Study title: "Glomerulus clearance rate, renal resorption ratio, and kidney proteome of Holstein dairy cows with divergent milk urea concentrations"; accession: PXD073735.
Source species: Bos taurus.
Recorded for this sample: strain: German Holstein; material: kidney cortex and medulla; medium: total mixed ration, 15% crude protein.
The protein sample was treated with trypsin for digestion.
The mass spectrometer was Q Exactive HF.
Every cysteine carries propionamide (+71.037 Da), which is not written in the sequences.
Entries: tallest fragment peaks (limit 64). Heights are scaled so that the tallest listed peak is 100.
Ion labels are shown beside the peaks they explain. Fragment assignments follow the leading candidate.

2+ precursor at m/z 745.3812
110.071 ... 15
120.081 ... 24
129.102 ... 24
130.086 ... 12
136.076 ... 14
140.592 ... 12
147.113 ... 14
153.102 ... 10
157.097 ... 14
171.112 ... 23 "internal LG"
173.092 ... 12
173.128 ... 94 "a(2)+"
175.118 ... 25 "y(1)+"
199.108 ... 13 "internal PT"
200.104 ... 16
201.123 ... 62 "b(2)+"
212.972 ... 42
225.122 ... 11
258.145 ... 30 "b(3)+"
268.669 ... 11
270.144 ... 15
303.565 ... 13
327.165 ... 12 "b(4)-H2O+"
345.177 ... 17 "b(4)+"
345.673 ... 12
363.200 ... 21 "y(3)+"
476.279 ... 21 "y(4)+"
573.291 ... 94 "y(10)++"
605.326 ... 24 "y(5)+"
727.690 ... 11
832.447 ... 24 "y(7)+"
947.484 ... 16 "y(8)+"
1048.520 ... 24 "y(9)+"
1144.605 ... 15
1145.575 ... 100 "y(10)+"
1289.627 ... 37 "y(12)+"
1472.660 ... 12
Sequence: SLGSPTDNLELSTR
Posterior probability: 0.99
Also possible: n/a
PTMs: none
Calculated mass: 1488.7420 Da
Intensity explained: 67%
Bond coverage: 10 of 13
Residues whose order the peaks leave open: S1-L2, N8-L9, S12-T13